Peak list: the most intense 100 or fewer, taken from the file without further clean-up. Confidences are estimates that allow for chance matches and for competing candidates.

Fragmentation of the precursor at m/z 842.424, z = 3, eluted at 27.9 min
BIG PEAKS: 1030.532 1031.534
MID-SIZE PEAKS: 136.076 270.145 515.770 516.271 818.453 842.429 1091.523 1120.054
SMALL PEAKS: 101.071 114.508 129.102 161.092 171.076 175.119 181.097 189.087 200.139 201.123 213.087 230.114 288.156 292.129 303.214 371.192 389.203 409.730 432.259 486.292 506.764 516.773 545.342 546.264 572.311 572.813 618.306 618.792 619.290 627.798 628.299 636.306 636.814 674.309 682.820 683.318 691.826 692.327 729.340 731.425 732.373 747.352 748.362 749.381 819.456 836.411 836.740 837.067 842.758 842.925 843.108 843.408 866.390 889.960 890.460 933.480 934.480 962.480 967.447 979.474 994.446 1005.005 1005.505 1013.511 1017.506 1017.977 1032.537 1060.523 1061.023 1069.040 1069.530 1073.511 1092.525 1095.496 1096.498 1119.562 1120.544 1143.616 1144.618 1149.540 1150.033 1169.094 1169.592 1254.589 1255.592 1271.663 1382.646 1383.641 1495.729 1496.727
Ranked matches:
#1 STVTQTEKSEYQIPDSWIEKR (99%)
Formula: C110H173N29O39
Theoretical neutral mass: 2524.2445 Da
Intensity explained: 85%
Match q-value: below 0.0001
Protein match: Lipoprotein (Celly_2271, F0RGA0)
Protein positions: 30-50
Neutral mass: 2524.250 Da
Matched peaks: 1030.532 = y8+ | 1031.534 = y8+ isotope | 515.770 = y8++ | 516.271 = y8++ isotope | 842.429 = precursor+++ | 818.453 = y6+ | 136.076 = imm(Y) | 1091.523 = b10+ | 1120.054 = y18++ isotope | 270.145 = b3-H2O+ | 1119.562 = y18++ | 842.758 = precursor+++ isotope | 1382.646 = b12+ | 1254.589 = b11+ | 1143.616 = y9+ | 1032.537 = y8+ 2nd isotope | 933.480 = y7+ | 189.087 = b2+ | 101.071 = imm(Q) | 691.826 = b12++ | 1005.505 = y16++ isotope | 303.214 = y2+ | 1005.005 = y16++ | 1383.641 = b12+ isotope | 1092.525 = b10+ isotope | 409.730 = y6++ | 572.311 = y9++ | 627.798 = b11++ | 389.203 = b4+ | 292.129 = internal YQ | 1255.592 = b11+ isotope | 819.456 = y6+ isotope | 1495.729 = b13+ | 1144.618 = y9+ isotope | 175.119 = y1+ | 682.820 = b12-H2O++ | 692.327 = b12++ isotope | 545.342 = y4+ | 1169.592 = y19++ isotope | 516.773 = y8++ 2nd isotope | 683.318 = b12-H2O++ isotope | 1069.040 = y17++ | 371.192 = b4-H2O+ | 506.764 = y8-H2O++ | 161.092 = a2+ | 1496.727 = b13+ isotope | 934.480 = a9+ | 1060.523 = y17-NH3++ | 1169.094 = y19++ | 628.299 = b11++ isotope | 962.480 = b9+ | 432.259 = y3+ | 731.425 = y5+ | 213.087 = internal PD | 1073.511 = b10-H2O+ | 748.362 = b13++ | 747.352 = b7+ | 618.306 = b6+ | 1013.511 = y8-NH3+ | 230.114 = internal TQ | 572.813 = y9++ isotope | 1061.023 = y17-NH3++ isotope | 546.264 = b10++ | 889.960 = y14++ | 171.076 = b2-H2O+ | 288.156 = b3+ | 618.792 = b11-H2O++ | 890.460 = y14++ isotope | 729.340 = b7-H2O+ | 619.290 = b11-H2O++ isotope | 201.123 = internal TV

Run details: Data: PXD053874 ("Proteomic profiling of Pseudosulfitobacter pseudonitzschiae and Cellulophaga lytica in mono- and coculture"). The study's record names Cellulophaga lytica and Pseudosulfitobacter pseudonitzschiae. Recorded for this sample: material: cells from agar colonies; medium: RMAR agar (1.2% agar). The protease here was trypsin. MS2 spectra: HCD, acquired on Orbitrap Exploris 480.